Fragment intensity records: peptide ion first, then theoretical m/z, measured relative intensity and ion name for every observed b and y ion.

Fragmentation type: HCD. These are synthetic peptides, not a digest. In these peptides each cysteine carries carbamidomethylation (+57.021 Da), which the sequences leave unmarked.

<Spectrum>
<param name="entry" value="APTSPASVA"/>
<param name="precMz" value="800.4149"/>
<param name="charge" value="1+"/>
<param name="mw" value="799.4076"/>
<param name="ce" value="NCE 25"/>
<peak_mz>169.0972 270.1448 276.1554 347.1925 357.1768 444.2453 454.2296 525.2667 531.2773 612.2988 632.3250 711.3672 729.3777</peak_mz>
<y>0.05 0.02 0.02 0.01 0.16 1.00 0.14 0.32 0.21 0.28 0.03 0.84 0.11</y>
<label>"b2" "b3" "y3" "y4" "b4" "y5" "b5" "b6" "y6" "b7" "y7" "b8" "y8"</label>
</Spectrum>

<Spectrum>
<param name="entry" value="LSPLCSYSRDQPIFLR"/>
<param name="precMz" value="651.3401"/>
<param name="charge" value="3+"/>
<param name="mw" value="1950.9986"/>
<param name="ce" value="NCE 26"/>
<peak_mz>175.1190 201.1234 298.1761 323.2078 411.2602 435.2714 522.8011 548.3555 566.3171 571.2908 645.4083 647.8488 691.3647 771.3801 773.4669 827.9221 876.4485 888.4938 919.9645</peak_mz>
<y>0.01 0.20 0.02 0.03 0.01 0.01 0.01 0.01 0.05 0.02 0.07 0.05 0.28 0.83 0.04 0.26 1.00 0.01 0.15</y>
<label>"y1" "b2" "b3" "y5(2+)" "b4" "y3" "y8(2+)" "y4" "y9(2+)" "b5" "y5" "y10(2+)" "y11(2+)" "y12(2+)" "y6" "y13(2+)" "y14(2+)" "y7" "y15(2+)"</label>
</Spectrum>

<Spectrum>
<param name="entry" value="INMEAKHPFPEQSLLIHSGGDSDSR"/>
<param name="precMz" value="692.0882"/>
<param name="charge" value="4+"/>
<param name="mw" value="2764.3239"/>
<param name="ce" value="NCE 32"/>
<peak_mz>175.1190 228.1343 262.1510 359.1747 412.7078 459.1890 461.2342 464.2100 488.2173 515.7311 534.7684 566.6078 572.2731 628.8151 636.2584 647.9816 672.3311 687.3494 693.2798 693.6678 736.3604 736.3661 755.3614 760.0452 780.3118 797.0583 800.8817 803.0594 811.9034 824.4083 846.7396 849.4081 868.4454 884.7539 917.3708 922.9423 924.9875 971.4687 1030.4548 1039.9982 1068.5295 1143.5389 1343.6550 1509.7155</peak_mz>
<y>0.05 0.48 1.00 0.05 0.02 0.31 0.05 0.22 0.03 0.09 0.11 0.22 0.06 0.05 0.05 0.05 0.07 0.03 0.35 0.06 0.11 0.11 0.08 0.07 0.61 0.05 0.06 0.05 0.09 0.17 0.17 0.69 0.08 0.14 0.50 0.06 0.02 0.30 0.22 0.08 0.10 0.10 0.03 0.02</y>
<label>"y1" "b2" "y2" "b3" "b7(2+)" "y9(2+)" "b8(2+)" "y4" "b4" "y10(2+)" "b9(2+)" "y16(3+)" "y11(2+)" "y12(2+)" "y6" "y18(3+)" "y13(2+)" "b6" "y7" "y19(3+)" "y14(2+)" "y20(3+)" "b13(2+)" "y21(3+)" "y8" "b22(3+)" "y15(2+)" "y22(3+)" "b14(2+)" "b7" "y23(3+)" "y16(2+)" "b15(2+)" "y24(3+)" "y9" "y17(2+)" "b16(2+)" "y18(2+)" "y10" "y19(2+)" "b9" "y11" "y13" "b13"</label>
</Spectrum>

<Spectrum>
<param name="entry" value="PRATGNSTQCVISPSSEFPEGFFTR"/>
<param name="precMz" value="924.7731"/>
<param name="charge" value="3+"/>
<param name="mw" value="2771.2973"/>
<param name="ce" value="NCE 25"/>
<peak_mz>175.1190 276.1666 423.2350 426.2459 427.2138 457.2279 500.7480 537.2433 586.7775 597.3104 627.3250 643.3195 684.3423 686.8355 700.8277 735.3619 744.3437 778.8779 785.3900 800.8857 822.3939 853.4203 886.9152 913.4486 960.4495 1000.4887 1073.4792 1073.4971 1129.5312 1172.5477 1216.5634 1285.6317 1303.5953 1372.6638 1400.6481 1487.6802 1600.7642</peak_mz>
<y>0.08 0.05 0.12 0.04 0.17 0.05 0.11 0.66 0.92 0.05 0.16 0.55 0.06 0.73 0.87 0.09 0.46 0.11 0.08 0.09 0.09 1.00 0.24 0.24 0.19 0.50 0.10 0.10 0.14 0.33 0.17 0.35 0.15 0.35 1.00 0.75 0.21</y>
<label>"y1" "y2" "y3" "b4" "y7(2+)" "b9(2+)" "y8(2+)" "b10(2+)" "b11(2+)" "b6" "y5" "b12(2+)" "b7" "b13(2+)" "y12(2+)" "b14(2+)" "y13(2+)" "b15(2+)" "b8" "y14(2+)" "b16(2+)" "y7" "b17(2+)" "b9" "b18(2+)" "y8" "b10" "b20(2+)" "y9" "b11" "y10" "b12" "y11" "b13" "y12" "y13" "y14"</label>
</Spectrum>

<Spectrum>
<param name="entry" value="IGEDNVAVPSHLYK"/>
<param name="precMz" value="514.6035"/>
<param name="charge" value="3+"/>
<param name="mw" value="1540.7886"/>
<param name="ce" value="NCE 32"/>
<peak_mz>147.1128 171.1128 300.1554 310.1761 372.7056 415.1823 423.2602 529.2253 560.3191 628.2937 647.3511 699.3308 744.4039 843.4723 914.5094</peak_mz>
<y>0.27 0.12 0.05 0.03 0.34 0.04 0.05 0.19 0.07 0.15 0.13 0.12 1.00 0.18 0.26</y>
<label>"y1" "b2" "b3" "y2" "y6(2+)" "b4" "y3" "b5" "y4" "b6" "y5" "b7" "y6" "y7" "y8"</label>
</Spectrum>

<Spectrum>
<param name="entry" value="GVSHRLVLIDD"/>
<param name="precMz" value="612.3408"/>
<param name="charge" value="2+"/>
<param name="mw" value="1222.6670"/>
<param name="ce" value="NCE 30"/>
<peak_mz>134.0448 157.0972 249.0717 325.6903 362.1558 375.2245 431.7665 475.2399 488.3085 534.2958 537.2892 545.8220 650.3733 749.4417 862.5258 975.6098 980.5524 1067.5844</peak_mz>
<y>0.11 0.09 0.42 0.11 0.11 0.51 1.00 0.06 0.34 0.07 0.07 0.49 0.06 0.36 0.66 0.19 0.07 0.14</y>
<label>"y1" "b2" "y2" "b6(2+)" "y3" "b7(2+)" "b8(2+)" "y4" "b9(2+)" "y9(2+)" "b5" "b10(2+)" "b6" "b7" "b8" "b9" "y8" "y9"</label>
</Spectrum>

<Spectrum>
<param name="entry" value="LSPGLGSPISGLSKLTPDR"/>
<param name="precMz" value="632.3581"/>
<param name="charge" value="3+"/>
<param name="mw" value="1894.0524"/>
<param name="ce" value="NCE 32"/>
<peak_mz>175.1190 201.1234 298.1761 355.1976 365.2163 387.1987 408.7323 468.2816 488.2463 493.7851 525.3031 537.3011 593.8431 601.3304 612.3351 642.3695 685.8856 709.3879 714.3963 729.4254 770.9383 799.4490 816.4574 847.9754 929.5414 966.5255 986.5629 1073.5950 1186.6790 1283.7318 1427.7853</peak_mz>
<y>0.20 0.13 0.03 0.08 0.05 0.17 0.05 0.05 0.21 0.05 0.03 0.17 0.03 0.28 0.02 0.85 0.26 0.01 1.00 0.11 0.36 0.86 0.27 0.35 0.04 0.04 0.13 0.24 0.03 0.18 0.03</y>
<label>"y1" "b2" "b3" "b4" "y6(2+)" "y3" "y7(2+)" "b5" "y4" "y9(2+)" "b6" "y10(2+)" "y11(2+)" "y5" "b7" "y12(2+)" "y13(2+)" "b8" "y14(2+)" "y6" "y15(2+)" "y16(2+)" "y7" "y17(2+)" "y8" "b11" "y9" "y10" "y11" "y12" "y14"</label>
</Spectrum>

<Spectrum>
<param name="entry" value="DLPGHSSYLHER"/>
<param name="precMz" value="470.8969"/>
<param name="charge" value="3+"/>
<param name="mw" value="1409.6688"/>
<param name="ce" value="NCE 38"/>
<peak_mz>175.1190 221.1139 304.1616 441.2205 446.2196 514.7490 543.2598 554.3045 591.7861 607.2834 717.3679 804.3999 891.4319 1085.5123</peak_mz>
<y>0.83 0.24 0.34 0.69 0.13 0.38 0.27 0.28 0.20 0.13 0.26 0.68 1.00 0.13</y>
<label>"y1" "y3(2+)" "y2" "y3" "y7(2+)" "y8(2+)" "y9(2+)" "y4" "y10(2+)" "b6" "y5" "y6" "y7" "y9"</label>
</Spectrum>

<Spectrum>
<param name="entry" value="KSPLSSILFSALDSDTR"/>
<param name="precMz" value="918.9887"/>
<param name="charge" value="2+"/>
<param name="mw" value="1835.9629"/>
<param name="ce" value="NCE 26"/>
<peak_mz>175.1190 216.1343 276.1666 426.2711 478.2256 513.3031 593.2526 600.3351 706.3366 713.4192 777.3737 811.4252 826.5033 854.9412 864.4058 973.5717 1011.4742 1060.6038 1124.5582 1131.6409 1237.6423 1324.6743 1359.7518 1411.7063 1561.8108 1621.8431</peak_mz>
<y>0.24 0.21 0.97 0.06 0.49 0.04 0.13 0.08 0.19 0.40 0.34 1.00 0.30 0.36 0.56 0.18 0.71 0.05 0.67 0.07 0.21 0.25 0.08 0.25 0.25 0.08</y>
<label>"y1" "b2" "y2" "b4" "y4" "b5" "y5" "b6" "y6" "b7" "y7" "y15(2+)" "b8" "y16(2+)" "y8" "b9" "y9" "b10" "y10" "b11" "y11" "y12" "b13" "y13" "b15" "y15"</label>
</Spectrum>

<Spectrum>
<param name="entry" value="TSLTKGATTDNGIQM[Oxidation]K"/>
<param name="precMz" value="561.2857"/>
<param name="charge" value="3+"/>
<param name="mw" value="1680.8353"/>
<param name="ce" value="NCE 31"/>
<peak_mz>147.1128 189.0870 294.1482 302.1711 403.2187 422.2068 488.7509 535.2908 574.2831 592.3123 640.3192 659.3723 690.8430 706.3552 747.3851 760.4199 790.9011 821.3822 922.4299 976.4946 1023.4775 1147.5590 1151.5361</peak_mz>
<y>0.24 1.00 0.45 0.06 0.10 0.49 0.04 0.26 0.20 0.72 0.38 0.27 0.43 0.66 0.60 0.20 0.26 0.48 0.23 0.26 0.15 0.11 0.27</y>
<label>"y1" "b2" "y2" "b3" "b4" "y3" "b10(2+)" "y4" "b12(2+)" "y5" "y12(2+)" "b7" "y13(2+)" "y6" "y14(2+)" "b8" "y15(2+)" "y7" "y8" "b10" "y9" "b12" "y11"</label>
</Spectrum>

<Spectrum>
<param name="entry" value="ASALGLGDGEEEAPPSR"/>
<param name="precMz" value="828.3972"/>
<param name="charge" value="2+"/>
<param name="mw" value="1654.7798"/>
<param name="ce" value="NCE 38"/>
<peak_mz>159.0764 175.1190 230.1135 262.1510 343.1976 359.2037 400.2191 456.2565 513.3031 527.2936 656.3362 785.3788 914.4214 971.4429 1086.4698 1143.4912 1256.5753 1313.5968 1426.6809</peak_mz>
<y>0.07 0.13 0.12 0.02 0.01 0.12 0.09 1.00 0.02 0.44 0.17 0.24 0.05 0.58 0.16 0.71 0.15 0.39 0.02</y>
<label>"b2" "y1" "b3" "y2" "b4" "y3" "b5" "y4" "b6" "y5" "y6" "y7" "y8" "y9" "y10" "y11" "y12" "y13" "y14"</label>
</Spectrum>

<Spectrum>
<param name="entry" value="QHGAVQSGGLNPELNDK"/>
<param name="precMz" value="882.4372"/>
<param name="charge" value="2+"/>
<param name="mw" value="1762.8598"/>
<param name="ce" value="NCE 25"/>
<peak_mz>147.1128 262.1397 266.1248 323.1462 376.1827 394.1833 489.2667 493.2518 618.3093 621.3104 638.3074 685.8492 694.8495 708.3423 715.3621 749.8784 751.8710 765.3638 809.3844 818.4079 822.3853 829.4050 935.4694 942.4891 999.5106 1049.5123 1056.5320 1143.5641 1271.6227 1275.6077 1370.6910 1388.6917 1441.7281 1498.7496 1502.7346</peak_mz>
<y>0.10 0.15 0.58 0.08 0.40 0.13 0.28 0.33 0.06 0.19 0.03 0.03 0.02 0.10 1.00 0.06 0.02 0.03 0.19 0.40 0.04 0.38 0.16 0.07 0.14 0.28 0.38 0.66 0.62 0.08 0.39 0.09 0.09 0.82 0.04</y>
<label>"y1" "y2" "b2" "b3" "y3" "b4" "y4" "b5" "y5" "b6" "b13(2+)" "y13(2+)" "b14(2+)" "b7" "y6" "y15(2+)" "b15(2+)" "b8" "b16(2+)" "y16(2+)" "b9" "y7" "b10" "y8" "y9" "b11" "y10" "y11" "y12" "b13" "y13" "b14" "y14" "y15" "b15"</label>
</Spectrum>

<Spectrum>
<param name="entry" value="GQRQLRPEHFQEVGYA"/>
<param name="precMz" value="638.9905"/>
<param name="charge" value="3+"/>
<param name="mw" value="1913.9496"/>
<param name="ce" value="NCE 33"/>
<peak_mz>186.0873 253.1183 292.1692 310.1397 342.1884 370.2197 409.2082 470.2470 483.2674 551.7969 583.3311 625.3311 689.3604 739.4322 753.8817 803.4158 831.9266 913.4583 965.5275</peak_mz>
<y>0.01 0.22 0.01 0.04 0.02 0.01 0.01 0.01 0.07 0.28 0.01 0.25 0.22 0.02 0.85 0.17 1.00 0.04 0.01</y>
<label>"b2" "y2" "b5(2+)" "y3" "b3" "b6(2+)" "y4" "b4" "b8(2+)" "b9(2+)" "b5" "b10(2+)" "b11(2+)" "b6" "b12(2+)" "b13(2+)" "b14(2+)" "b15(2+)" "b8"</label>
</Spectrum>